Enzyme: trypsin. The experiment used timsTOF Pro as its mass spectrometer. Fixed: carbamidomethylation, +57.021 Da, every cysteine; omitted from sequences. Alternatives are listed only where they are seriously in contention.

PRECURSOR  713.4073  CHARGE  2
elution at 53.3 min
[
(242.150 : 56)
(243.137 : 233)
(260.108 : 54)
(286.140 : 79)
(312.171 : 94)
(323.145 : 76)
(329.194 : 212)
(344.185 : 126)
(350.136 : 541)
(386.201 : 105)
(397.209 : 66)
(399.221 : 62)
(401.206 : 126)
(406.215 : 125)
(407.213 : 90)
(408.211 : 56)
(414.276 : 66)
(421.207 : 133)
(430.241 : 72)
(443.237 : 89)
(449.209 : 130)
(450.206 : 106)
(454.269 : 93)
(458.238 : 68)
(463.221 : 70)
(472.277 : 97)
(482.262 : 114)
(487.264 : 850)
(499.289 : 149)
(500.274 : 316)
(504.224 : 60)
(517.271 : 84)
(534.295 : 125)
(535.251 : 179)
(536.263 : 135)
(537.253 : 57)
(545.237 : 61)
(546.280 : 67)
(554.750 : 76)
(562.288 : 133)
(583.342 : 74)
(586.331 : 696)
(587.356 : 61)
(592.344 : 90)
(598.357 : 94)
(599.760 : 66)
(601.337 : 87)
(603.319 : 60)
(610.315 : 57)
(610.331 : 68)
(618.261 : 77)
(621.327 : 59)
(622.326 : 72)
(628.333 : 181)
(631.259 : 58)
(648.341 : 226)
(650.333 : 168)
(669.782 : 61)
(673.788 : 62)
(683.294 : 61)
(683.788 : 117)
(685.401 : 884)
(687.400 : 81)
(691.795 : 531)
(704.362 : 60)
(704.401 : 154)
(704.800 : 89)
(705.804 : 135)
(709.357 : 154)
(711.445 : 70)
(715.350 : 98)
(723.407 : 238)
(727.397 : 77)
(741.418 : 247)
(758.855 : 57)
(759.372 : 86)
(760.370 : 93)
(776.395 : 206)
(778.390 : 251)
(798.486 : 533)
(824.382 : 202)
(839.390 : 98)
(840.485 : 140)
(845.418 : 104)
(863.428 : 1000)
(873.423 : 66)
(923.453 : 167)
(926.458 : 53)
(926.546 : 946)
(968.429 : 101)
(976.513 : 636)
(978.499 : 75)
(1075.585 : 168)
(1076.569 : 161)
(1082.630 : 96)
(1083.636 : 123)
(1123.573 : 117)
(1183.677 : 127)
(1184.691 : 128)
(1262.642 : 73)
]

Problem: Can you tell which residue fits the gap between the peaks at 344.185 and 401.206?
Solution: Gap: 57.021 | Match: glycine (G) | Residue mass: 57.021

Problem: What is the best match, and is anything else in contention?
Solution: LETGVQIVVGTPGR
Confidence in the match: 99%

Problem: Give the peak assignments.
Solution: {"242.15": "int. QI", "243.14": "b(2)", "312.17": "y(3)-NH3", "329.19": "y(3)", "344.19": "b(3)", "401.21": "b(4)", "430.24": "y(4)", "472.28": "a(5)", "482.26": "b(5)-H2O", "487.26": "y(5)", "500.27": "b(5)", "583.34": "y(12)-H2O++", "586.33": "y(6)", "592.34": "y(12)++", "610.32": "b(6)-H2O", "628.33": "b(6)", "685.40": "y(7)", "704.40": "prec-H2O++", "723.41": "b(7)-H2O", "741.42": "b(7)", "798.49": "y(8)", "840.49": "b(8)", "926.55": "y(9)", "1082.63": "y(11)", "1083.64": "y(11) M+1", "1183.68": "y(12)"}

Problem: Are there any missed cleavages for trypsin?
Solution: There are none.

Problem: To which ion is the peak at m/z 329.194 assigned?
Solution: The ion at m/z 329.194 is y(3), corresponding to the last 3 residues (PGR), charge 1+.